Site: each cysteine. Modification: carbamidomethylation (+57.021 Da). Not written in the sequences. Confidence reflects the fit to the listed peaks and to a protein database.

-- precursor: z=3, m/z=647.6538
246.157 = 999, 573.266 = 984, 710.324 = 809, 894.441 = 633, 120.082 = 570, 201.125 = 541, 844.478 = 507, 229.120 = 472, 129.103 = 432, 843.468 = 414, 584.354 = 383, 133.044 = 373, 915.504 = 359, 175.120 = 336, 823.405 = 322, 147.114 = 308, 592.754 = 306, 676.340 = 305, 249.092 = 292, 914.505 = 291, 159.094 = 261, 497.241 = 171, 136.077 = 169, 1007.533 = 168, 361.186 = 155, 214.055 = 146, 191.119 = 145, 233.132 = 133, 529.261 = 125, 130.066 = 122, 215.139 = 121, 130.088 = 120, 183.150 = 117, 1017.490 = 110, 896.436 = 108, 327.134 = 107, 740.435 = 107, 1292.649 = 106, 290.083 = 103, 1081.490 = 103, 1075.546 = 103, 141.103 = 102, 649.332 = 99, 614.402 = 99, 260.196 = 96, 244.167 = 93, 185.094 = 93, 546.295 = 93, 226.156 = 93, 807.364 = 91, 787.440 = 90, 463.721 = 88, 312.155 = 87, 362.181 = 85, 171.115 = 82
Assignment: VETM[Oxidation]LGDTAIAIHPDDAR - 0.99
Modified residues: oxidation on M4
Chemical formula: C81H133N23O30S
Calculated mass: 1939.9309 Da
Share of listed intensity explained: 45%
Backbone bonds with an ion: 10 of 17
Order not fixed by the main ion series: V1-E2, T3-L5, G6-A9, P14-D15
What each peak is: internal LG (171.115); y1 (175.120); a2 (201.125); b2 (229.120); y2 (246.157); internal TM[Oxidation] (249.092); b3-H2O (312.155); y3 (361.186); y5 (573.266); y13++ (676.340); y6 (710.324); y7 (823.405); y8 (894.441); y9 (1007.533)

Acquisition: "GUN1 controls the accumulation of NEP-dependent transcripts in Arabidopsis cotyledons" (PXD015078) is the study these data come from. Sample organism: Arabidopsis thaliana. Conditions of this sample: strain: Col-0; genotype: wild type; material: seedlings (cotyledons); treatment: none (no lincomycin); time: 6 days after sowing; extract: soluble protein fraction. Digestion was done with trypsin. Instrument: Q Exactive.